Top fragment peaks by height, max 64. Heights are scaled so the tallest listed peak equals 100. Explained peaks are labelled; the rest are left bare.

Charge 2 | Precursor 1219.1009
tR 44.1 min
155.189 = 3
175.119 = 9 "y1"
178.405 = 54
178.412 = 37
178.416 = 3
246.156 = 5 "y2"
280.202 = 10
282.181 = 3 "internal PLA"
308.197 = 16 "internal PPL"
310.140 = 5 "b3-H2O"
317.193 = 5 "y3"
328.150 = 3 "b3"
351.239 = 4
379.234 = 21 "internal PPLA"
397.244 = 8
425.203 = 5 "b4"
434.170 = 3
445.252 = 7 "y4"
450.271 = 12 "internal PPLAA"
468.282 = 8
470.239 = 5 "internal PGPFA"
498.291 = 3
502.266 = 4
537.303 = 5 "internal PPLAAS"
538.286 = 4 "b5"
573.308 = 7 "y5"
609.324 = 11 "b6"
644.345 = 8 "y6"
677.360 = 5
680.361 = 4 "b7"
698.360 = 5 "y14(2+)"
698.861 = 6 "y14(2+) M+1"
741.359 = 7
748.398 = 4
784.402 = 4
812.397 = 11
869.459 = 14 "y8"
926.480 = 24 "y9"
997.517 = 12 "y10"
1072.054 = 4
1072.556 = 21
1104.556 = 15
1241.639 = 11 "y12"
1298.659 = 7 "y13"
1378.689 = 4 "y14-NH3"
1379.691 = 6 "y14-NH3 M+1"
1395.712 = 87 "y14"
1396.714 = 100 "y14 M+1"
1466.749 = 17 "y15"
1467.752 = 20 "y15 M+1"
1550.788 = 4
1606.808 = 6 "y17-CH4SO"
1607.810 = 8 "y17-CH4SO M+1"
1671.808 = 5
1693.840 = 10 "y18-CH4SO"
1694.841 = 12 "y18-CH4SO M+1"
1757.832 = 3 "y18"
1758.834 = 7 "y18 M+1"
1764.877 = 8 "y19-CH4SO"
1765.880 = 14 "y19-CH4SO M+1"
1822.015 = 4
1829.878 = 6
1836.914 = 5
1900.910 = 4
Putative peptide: [Acetyl]-STPPLAASGM[Oxidation]APGPFAGPQAQQAAR (0.99)
PTMs: acetylation on the N-terminus and oxidation on M10; Calculated mass: 2436.1856 Da; Precursor error: +0.7 ppm; Matched intensity: 69%; Bond coverage: 18 of 24; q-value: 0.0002; Species: Homo sapiens; Observed mass: 2436.187 Da

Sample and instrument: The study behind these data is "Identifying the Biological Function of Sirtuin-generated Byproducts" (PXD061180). The sample is from Homo sapiens. Recorded for this sample: strain: HCT116; material: cell lysate; extract: soluble fraction after 48-58 °C heat gradient; multiplexed treatments: water control, O-acetyl-ADP-ribose, ADP-ribose, nicotinamide, NAD, AMP (1 mM each). Digest: trypsin. MS instrument: Orbitrap Fusion Lumos | fragmentation: HCD.